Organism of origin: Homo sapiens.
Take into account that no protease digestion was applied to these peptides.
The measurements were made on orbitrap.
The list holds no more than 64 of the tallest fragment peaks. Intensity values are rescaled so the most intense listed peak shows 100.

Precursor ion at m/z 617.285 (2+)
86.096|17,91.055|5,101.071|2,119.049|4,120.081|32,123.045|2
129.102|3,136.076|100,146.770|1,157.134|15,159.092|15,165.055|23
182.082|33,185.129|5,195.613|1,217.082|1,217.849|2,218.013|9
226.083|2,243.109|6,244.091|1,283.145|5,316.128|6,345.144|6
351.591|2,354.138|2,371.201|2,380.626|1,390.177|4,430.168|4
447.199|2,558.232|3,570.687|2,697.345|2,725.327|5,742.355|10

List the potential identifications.
#1 AIWENQFYY, 99%

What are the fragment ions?
182.082 -> y1 | 345.144 -> y2 | 185.129 -> b2 | 742.355 -> b6 | 725.327 -> b6-NH3 | 157.134 -> a2 | 226.083 -> EN-H2O internal | 243.109 -> NQ internal | 244.091 -> EN internal | 316.128 -> WE internal | 390.177 -> NQF internal | 558.232 -> WENQ internal | 86.096 -> imm. L/I | 101.071 -> imm. Q | 120.081 -> imm. F | 136.076 -> imm. Y | 159.092 -> imm. W

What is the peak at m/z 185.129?
m/z 185.129 is b2: the first 2 residues (AI), charge 1+.